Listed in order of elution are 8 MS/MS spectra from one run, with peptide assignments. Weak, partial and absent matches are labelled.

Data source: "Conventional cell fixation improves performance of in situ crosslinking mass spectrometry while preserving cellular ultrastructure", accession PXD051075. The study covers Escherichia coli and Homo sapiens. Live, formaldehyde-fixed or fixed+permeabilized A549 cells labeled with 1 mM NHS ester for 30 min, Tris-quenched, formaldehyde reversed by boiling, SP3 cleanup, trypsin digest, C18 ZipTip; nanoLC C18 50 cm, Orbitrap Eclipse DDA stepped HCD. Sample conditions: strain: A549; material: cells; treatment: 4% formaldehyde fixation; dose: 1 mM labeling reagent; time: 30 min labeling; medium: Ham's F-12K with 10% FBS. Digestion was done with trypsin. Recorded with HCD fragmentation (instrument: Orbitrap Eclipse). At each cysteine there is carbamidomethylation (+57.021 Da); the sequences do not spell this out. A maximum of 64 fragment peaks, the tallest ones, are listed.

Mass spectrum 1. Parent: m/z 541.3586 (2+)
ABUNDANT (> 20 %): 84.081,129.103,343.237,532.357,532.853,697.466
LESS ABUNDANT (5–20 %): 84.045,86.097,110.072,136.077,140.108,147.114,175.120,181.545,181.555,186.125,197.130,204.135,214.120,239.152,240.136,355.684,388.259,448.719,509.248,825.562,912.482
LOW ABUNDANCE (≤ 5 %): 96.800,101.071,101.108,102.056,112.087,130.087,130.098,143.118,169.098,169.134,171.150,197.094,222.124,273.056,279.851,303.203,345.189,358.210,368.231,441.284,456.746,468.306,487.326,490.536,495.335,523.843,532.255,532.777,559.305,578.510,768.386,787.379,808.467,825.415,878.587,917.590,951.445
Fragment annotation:
- y1 +K, 147.114
- y2 +G, 204.135
- y3 +V, 303.203
- y6 +K[Propionyl]PL, 697.466
- y7 +K, 825.562
- b7, 878.587
- b8²⁺ +G, 468.306
- y1-H2O, 129.103
- y1-NH3, 130.087
- y2-H2O, 186.125
- b2-H2O, 239.152
- b2-NH3, 240.136
- b3-NH3, 368.231
- b8-H2O, 917.590
- a1, 101.108
- precursor-H2O²⁺, 532.357
- precursor-NH3²⁺, 532.853
- QKK[Propionyl] internal, 441.284
- immonium Q-NH3, 84.045
- immonium K-NH3, 84.081
- immonium L/I, 86.097
- immonium Q, 101.071
ID: KQKK[Propionyl]PLVGK [80%]

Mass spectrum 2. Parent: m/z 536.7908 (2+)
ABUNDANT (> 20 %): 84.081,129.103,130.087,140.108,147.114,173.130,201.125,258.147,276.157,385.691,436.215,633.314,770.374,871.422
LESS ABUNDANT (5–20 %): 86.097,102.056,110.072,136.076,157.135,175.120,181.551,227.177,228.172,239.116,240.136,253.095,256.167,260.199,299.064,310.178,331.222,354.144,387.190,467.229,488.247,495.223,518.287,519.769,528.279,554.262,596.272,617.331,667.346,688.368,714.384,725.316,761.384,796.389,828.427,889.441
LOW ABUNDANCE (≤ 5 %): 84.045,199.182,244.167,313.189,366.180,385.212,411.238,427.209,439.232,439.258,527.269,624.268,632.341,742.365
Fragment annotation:
- y1 +R, 175.120
- y2 +R, 331.222
- b2 +K[Propionyl]A, 256.167
- b3 +E, 385.212
- b6 +ELD, 742.365
- y7-NH3²⁺, 436.215
- a1, 157.135
- a2, 228.172
- precursor-NH3²⁺, 528.279
- immonium E-H2O, 84.045
- immonium L/I, 86.097
- immonium E, 102.056
ID: K[Propionyl]AEELDRR [25%]

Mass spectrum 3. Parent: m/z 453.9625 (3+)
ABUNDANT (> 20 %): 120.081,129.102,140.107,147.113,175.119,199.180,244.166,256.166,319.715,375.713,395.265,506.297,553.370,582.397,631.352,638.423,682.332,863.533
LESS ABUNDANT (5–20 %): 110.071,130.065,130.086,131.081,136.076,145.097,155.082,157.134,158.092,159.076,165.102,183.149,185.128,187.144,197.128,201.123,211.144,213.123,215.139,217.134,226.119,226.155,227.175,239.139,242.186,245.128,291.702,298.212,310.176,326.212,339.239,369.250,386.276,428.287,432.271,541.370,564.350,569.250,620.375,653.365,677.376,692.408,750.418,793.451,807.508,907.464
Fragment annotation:
- y1 +K, 147.113
- y2 +P, 244.166
- y3 +K[Propionyl], 428.287
- y4 +L, 541.370
- y5 +P, 638.423
- y5²⁺, 319.715
- y8 +PGA, 863.533
- y8²⁺, 432.271
- b2 +AK[Propionyl], 256.166
- b3 +L, 369.250
- b3²⁺, 185.128
- b6²⁺ +KPG, 326.212
- y1-H2O, 129.102
- y1-NH3, 130.086
- y2-H2O, 226.155
- b2-NH3, 239.139
- PGA internal, 226.119
- LKP internal, 339.239
- PLK[Propionyl] internal, 395.265
- PGAPLK[Propionyl] internal, 620.375
ID: AK[Propionyl]LKPGAPLK[Propionyl]PK [85%]

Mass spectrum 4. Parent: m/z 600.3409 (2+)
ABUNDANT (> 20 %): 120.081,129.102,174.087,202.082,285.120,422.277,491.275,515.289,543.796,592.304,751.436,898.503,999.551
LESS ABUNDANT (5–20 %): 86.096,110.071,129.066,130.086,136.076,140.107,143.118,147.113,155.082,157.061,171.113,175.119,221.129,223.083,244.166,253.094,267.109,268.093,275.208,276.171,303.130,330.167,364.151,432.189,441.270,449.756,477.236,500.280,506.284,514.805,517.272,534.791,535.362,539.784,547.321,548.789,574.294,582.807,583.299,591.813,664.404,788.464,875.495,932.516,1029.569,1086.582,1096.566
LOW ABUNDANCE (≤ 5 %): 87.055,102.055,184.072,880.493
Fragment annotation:
- y1 +R, 175.119
- y5, 547.321
- y7 +GK[Propionyl], 788.464
- y8 +S, 875.495
- y9 +G, 932.516
- y10 +P, 1029.569
- y10²⁺, 515.289
- b2 +GL, 171.113
- y10-H2O²⁺, 506.284
- a2, 143.118
- immonium L/I, 86.096
ID: GLPGSGK[Propionyl]STLAR [85%]

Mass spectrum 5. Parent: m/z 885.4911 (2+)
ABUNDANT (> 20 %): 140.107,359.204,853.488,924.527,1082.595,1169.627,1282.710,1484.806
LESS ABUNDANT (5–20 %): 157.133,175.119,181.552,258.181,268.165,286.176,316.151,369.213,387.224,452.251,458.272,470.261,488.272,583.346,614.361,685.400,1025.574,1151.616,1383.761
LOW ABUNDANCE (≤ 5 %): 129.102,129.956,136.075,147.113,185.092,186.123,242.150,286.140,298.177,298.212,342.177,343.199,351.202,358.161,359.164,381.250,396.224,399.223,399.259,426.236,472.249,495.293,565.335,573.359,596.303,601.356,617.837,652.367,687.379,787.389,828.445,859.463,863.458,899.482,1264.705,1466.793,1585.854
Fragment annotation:
- y1 +R, 175.119
- y3 +PS, 359.204
- y4 +V, 458.272
- y6 +GV, 614.361
- y7 +A, 685.400
- y9 +PA, 853.488
- y10 +A, 924.527
- y11 +T, 1025.574
- y12 +G, 1082.595
- y13 +S, 1169.627
- y14 +L, 1282.710
- y15 +T, 1383.761
- y16 +T, 1484.806
- y17 +T, 1585.854
- b2 +K[Propionyl]T, 286.176
- b3 +T, 387.224
- b4 +T, 488.272
- b5 +L, 601.356
- y3-NH3, 342.177
- y13-H2O, 1151.616
- y14-H2O, 1264.705
- y16-H2O, 1466.793
- b2-H2O, 268.165
- b3-H2O, 369.213
- b4-H2O, 470.261
- b5-H2O, 583.346
- b8-H2O, 828.445
- b9-H2O, 899.482
- a1, 157.133
- a2, 258.181
- a5, 573.359
- PS internal, 185.092
- PAAGV internal, 396.224
- PAAGVV internal, 495.293
ID: K[Propionyl]TTTLSGTAPAAGVVPSR [90%]

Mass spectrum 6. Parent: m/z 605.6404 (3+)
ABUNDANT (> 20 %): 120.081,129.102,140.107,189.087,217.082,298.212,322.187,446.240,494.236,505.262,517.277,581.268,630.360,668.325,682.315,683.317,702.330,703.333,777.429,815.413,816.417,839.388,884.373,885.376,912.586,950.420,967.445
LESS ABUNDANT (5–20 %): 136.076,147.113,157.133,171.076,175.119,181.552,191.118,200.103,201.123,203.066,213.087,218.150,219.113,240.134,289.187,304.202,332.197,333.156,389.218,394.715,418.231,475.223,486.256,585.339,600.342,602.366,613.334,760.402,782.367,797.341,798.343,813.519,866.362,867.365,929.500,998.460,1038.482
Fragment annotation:
- y1 +K, 147.113
- y2 +A, 218.150
- y3 +A, 289.187
- y4 +E, 418.231
- y5 +S, 505.262
- y6 +Y, 668.325
- y7 +N, 782.367
- y8 +G, 839.388
- y9 +Q, 967.445
- y10 +A, 1038.482
- b2 +K[Propionyl]F, 332.197
- b3 +N, 446.240
- b4 +A, 517.277
- b5 +L, 630.360
- b6 +F, 777.429
- b6²⁺, 389.218
- y1-H2O, 129.102
- y2-NH3, 201.123
- y9-NH3, 950.420
- y9-H2O²⁺, 475.223
- b5-NH3, 613.334
- b6-NH3, 760.402
- a1, 157.133
- a2, 304.202
- a5, 602.366
- SE-CO internal, 189.087
- FA-CO internal, 191.118
- AQ internal, 200.103
- SE internal, 217.082
- FA internal, 219.113
- FNA internal, 333.156
- immonium F, 120.081
- immonium Y, 136.076
ID: K[Propionyl]FNALFAQGNYSEAAK [75%] or [Propionyl]-KFNALFAQGNYSEAAK [10%]

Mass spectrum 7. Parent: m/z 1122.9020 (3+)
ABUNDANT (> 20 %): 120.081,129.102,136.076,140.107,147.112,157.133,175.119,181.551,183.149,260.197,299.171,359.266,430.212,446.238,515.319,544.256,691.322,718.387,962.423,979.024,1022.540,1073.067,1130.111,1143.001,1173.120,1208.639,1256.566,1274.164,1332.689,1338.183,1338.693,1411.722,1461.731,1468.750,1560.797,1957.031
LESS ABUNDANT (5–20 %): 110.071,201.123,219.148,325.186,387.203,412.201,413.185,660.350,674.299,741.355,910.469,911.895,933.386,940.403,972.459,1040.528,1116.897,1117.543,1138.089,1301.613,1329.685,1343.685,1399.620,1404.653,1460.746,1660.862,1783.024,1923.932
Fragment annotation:
- y1 +K, 147.112
- y2 +I, 260.197
- y3 +V, 359.266
- y12, 1332.689
- y13 +E, 1461.731
- y14 +V, 1560.797
- y18, 1957.031
- y18²⁺, 979.024
- y19²⁺ +S, 1022.540
- y20²⁺ +T, 1073.067
- y22²⁺ +SI, 1173.120
- y23²⁺ +A, 1208.639
- y24²⁺ +M, 1274.164
- y25²⁺ +Q, 1338.183
- y26²⁺ +F, 1411.722
- y27²⁺ +N, 1468.750
- b3 +NMK[Propionyl], 430.212
- b4 +N, 544.256
- b5 +F, 691.322
- y1-H2O, 129.102
- y25-NH3²⁺, 1329.685
- b3-H2O, 412.201
- b3-NH3, 413.185
- b5-NH3, 674.299
- b7-NH3, 933.386
- precursor-NH3³⁺, 1116.897
- SI internal, 201.123
- K[Propionyl]N internal, 299.171
- K[Propionyl]NF internal, 446.238
- immonium F, 120.081
- y25²⁺ iso1, 1338.693
ID: NMK[Propionyl]NFQMASITSPSLVVECGGERVESVVIK isolated at M+1 [90%]

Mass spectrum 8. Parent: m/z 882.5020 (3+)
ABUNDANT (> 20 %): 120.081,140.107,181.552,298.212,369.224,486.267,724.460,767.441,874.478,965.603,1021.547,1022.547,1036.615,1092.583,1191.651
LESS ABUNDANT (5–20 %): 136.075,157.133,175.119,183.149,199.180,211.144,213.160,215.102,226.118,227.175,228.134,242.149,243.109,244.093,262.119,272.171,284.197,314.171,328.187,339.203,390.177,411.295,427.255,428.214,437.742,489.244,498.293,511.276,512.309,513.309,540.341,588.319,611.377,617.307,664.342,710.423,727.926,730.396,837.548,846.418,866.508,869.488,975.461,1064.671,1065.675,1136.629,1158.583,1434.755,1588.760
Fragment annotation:
- y1 +R, 175.119
- y2 +P, 272.171
- y5 +QYT, 664.342
- y7 +PL, 874.478
- y7²⁺, 437.742
- y8 +F, 1021.547
- y8²⁺, 511.276
- y9 +A, 1092.583
- y10 +V, 1191.651
- b2 +IL, 227.175
- b3 +A, 298.212
- b4 +L, 411.295
- b5 +E, 540.341
- b6 +K[Propionyl], 724.460
- b7 +L, 837.548
- b9 +GA, 965.603
- b10 +V, 1064.671
- a2, 199.180
- PL-CO internal, 183.149
- PL internal, 211.144
- QV internal, 228.134
- LQ internal, 242.149
- NQ internal, 243.109
- FN internal, 262.119
- EK[Propionyl] internal, 314.171
- PLQ internal, 339.203
- FNQ internal, 390.177
- LEK[Propionyl] internal, 427.255
- FPLQ internal, 486.267
- VFNQ internal, 489.244
- ALEK[Propionyl] internal, 498.293
- immonium F, 120.081
- immonium Y, 136.075
- y8 iso1, 1022.547
- b10 iso1, 1065.675
ID: ILALEK[Propionyl]LGAVFNQVAFPLQYTPR isolated at M+1 [90%]